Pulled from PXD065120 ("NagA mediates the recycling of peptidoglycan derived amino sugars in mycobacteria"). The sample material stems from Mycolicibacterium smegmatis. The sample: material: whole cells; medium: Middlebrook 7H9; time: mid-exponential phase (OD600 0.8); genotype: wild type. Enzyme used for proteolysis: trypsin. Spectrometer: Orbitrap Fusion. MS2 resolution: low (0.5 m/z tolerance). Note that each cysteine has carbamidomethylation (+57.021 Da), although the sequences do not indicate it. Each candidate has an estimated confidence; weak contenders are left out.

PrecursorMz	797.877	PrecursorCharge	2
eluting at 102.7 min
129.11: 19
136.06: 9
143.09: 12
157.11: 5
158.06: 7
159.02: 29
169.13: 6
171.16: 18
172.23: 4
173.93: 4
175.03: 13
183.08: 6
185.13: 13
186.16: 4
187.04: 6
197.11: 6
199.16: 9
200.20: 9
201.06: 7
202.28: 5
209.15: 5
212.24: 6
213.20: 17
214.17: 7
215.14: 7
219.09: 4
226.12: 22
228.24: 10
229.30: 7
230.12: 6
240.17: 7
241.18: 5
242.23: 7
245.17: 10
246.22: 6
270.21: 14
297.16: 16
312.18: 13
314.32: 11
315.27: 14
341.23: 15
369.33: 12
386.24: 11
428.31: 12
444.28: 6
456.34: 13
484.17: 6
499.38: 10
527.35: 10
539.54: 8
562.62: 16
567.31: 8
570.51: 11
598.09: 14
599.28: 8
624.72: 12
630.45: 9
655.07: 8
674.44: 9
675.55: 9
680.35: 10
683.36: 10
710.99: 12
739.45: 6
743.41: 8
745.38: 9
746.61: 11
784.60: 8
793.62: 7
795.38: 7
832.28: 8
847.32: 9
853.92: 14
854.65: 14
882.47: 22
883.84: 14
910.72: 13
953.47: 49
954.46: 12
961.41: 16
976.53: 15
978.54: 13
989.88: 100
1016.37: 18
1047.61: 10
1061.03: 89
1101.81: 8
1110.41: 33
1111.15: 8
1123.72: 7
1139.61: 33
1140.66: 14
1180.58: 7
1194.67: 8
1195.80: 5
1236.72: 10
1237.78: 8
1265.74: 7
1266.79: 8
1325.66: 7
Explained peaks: 175.03 (y1); 680.35 (y5); 795.38 (y6); 882.47 (y7); 953.47 (y8); 1139.61 (y9); 570.51 (y9++); 1325.66 (y10); 171.16 (b2); 270.21 (b3); 456.34 (b4); 157.11 (y1-H2O); 158.06 (y1-NH3); 143.09 (a2); 242.23 (a3); 428.31 (a4); 159.02 (immonium W); 954.46 (y8 isotope); 1140.66 (y9 isotope)
Interpretation: IGVWWASDTWSMR - 99%
Explained intensity: 23%
Bond coverage: 8 of 12
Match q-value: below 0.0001
Residues the ladder does not order: I1-G2, T9-M12